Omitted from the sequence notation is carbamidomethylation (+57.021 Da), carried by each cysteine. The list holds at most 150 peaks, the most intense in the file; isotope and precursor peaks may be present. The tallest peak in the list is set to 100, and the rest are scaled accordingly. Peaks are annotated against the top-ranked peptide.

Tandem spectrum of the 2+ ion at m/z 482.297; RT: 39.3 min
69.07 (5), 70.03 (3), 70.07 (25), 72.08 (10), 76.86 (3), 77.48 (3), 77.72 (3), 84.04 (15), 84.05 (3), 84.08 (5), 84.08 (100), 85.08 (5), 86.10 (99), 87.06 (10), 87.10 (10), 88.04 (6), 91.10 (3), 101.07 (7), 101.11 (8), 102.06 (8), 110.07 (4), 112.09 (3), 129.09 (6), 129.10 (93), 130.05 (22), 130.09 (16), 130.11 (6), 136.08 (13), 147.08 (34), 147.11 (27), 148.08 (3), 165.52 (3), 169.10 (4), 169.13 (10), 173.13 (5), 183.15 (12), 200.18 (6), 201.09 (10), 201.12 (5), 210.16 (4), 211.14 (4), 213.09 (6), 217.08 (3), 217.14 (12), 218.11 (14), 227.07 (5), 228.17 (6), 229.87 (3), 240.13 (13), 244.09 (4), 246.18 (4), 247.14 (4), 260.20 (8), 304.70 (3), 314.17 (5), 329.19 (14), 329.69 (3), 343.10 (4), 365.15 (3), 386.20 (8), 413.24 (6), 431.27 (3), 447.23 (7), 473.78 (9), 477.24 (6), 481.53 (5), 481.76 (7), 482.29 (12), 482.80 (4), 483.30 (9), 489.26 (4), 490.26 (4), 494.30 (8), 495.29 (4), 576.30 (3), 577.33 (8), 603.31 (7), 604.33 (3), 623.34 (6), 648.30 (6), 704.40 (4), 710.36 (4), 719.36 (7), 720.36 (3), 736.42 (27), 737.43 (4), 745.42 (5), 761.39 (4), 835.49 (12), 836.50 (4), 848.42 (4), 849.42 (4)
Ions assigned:
m/z 147.11: y1
m/z 260.20: y2
m/z 494.30: y4
m/z 623.34: y5
m/z 736.42: y6
m/z 835.49: y7
m/z 228.17: b2
m/z 704.40: b6
m/z 129.10: y1-18
m/z 130.09: y1-17
m/z 210.16: b2-18
m/z 211.14: b2-17
m/z 101.11: a1
m/z 200.18: a2
m/z 473.78: parent-17^2
m/z 314.17: int(IEA)
m/z 413.24: int(VIEA)
m/z 477.24: int(IEAY)
m/z 72.08: immonium V
m/z 84.04: immonium E-18
m/z 84.08: immonium K-17
m/z 86.10: immonium L/I
m/z 102.06: immonium E
m/z 136.08: immonium Y
m/z 85.08: immonium K-17 isotope
m/z 87.10: immonium L/I isotope
m/z 130.11: y1-18 isotope
m/z 737.43: y6 isotope
m/z 836.50: y7 isotope
Best match: KVIEAYIK (0.99)
Modified residues: none; Formula: C46H78N10O12; Explained intensity: 56%; Bond coverage: 6 of 7; Source protein: Terpene family molecule synthase (BATR1942_08880, A0ABM5LY68); Position in protein: 290-297; Taxon: Bacillus atrophaeus; Measured neutral mass: 962.579 Da; Order taken from the database: A5-Y6

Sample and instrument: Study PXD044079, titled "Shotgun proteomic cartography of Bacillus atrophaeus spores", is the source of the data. Material from Bacillus atrophaeus ATCC 9372 was analysed. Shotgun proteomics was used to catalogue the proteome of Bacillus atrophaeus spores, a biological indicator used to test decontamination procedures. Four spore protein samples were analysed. Experimental condition: strain: ATCC 9372; material: spores; extract: SDS-PAGE single band, trypsin digest. The peptides result from digestion with trypsin. Instrument of acquisition: Q Exactive HF.